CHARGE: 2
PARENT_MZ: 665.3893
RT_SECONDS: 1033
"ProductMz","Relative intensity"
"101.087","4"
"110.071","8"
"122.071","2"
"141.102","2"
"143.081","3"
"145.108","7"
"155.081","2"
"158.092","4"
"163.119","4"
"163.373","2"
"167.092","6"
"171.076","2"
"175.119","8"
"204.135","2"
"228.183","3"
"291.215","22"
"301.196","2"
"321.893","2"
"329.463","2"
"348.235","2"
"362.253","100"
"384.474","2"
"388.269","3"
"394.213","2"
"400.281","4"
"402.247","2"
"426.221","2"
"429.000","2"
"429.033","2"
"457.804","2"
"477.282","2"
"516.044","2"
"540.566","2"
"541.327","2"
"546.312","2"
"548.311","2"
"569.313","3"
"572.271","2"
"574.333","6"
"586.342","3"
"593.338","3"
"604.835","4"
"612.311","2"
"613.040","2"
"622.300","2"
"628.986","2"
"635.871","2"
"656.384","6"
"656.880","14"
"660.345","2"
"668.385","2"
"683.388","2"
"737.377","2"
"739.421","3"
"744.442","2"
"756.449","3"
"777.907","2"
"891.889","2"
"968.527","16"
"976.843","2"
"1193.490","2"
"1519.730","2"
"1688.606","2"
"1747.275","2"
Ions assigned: 291.215 y(1) +K(itraq4), 362.253 y(2) +A, 477.282 y(3) +D, 574.333 y(4) +P, 744.442 y(6) +VA, 400.281 b(2) +(itraq4)-VR, 586.342 b(4) +GE, 756.449 b(6) +VA, 968.527 b(8) +PD, 569.313 b(4)-17, 668.385 b(5)-17, 739.421 b(6)-17, 656.384 prec-18(2+), 656.880 prec-17(2+), 145.108 intact tag
Best candidate: (itraq4)-VRGEVAPDAK(itraq4)
Reliability: 0.99
Theoretical neutral mass: 1328.7656 Da
Error: -1.2 ppm
Cleavages seen: 6 of 9
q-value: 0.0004
Protein: Galectin-1 (LGALS1, P09382)

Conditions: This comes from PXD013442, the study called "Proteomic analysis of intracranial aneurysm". The sample was prepared from Homo sapiens. Recorded for this sample: material: brain vessel tissue; groups in itraq mix: control and three intracranial aneurysm subgroups (pooled). Proteolysis: trypsin. The peptide ions were fragmented by HCD; the mass spectrometer was LTQ Orbitrap.